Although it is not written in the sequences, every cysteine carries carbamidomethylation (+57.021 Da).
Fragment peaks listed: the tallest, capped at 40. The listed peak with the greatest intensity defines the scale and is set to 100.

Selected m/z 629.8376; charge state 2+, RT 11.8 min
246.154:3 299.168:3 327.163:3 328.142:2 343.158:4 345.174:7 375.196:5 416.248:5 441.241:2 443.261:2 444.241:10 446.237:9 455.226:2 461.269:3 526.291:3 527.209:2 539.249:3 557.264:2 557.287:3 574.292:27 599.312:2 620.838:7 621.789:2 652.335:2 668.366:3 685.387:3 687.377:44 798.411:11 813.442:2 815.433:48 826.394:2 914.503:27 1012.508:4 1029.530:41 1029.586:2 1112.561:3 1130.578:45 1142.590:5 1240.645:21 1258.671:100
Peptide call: KTDVQLQAEAR
ID confidence: fairly high
Other candidates: KTDTQPSKPTR (very low)
Modifications: none | Elemental formula: C52H91N17O19 | Theoretical neutral mass: 1257.6677 Da | Observed mass: 1257.661 Da
Peak identities under the best match: 246.154 is y2 | 327.163 is b3-H2O | 343.158 is internal DVQ | 345.174 is b3 | 375.196 is y3 | 416.248 is a4 | 441.241 is internal QLQA | 444.241 is b4 | 446.237 is y4 | 557.264 is y5-NH3 | 574.292 is y5 | 620.838 is prec-H2O++ | 668.366 is b6-NH3 | 685.387 is b6 | 687.377 is y6 | 798.411 is y7-NH3 | 813.442 is b7 | 815.433 is y7 | 914.503 is y8 | 1012.508 is y9-NH3 | 1029.530 is y9 | 1112.561 is y10-H2O | 1130.578 is y10 | 1258.671 is prec

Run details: Protein cleavage by trypsin. Data were collected on timsTOF Pro.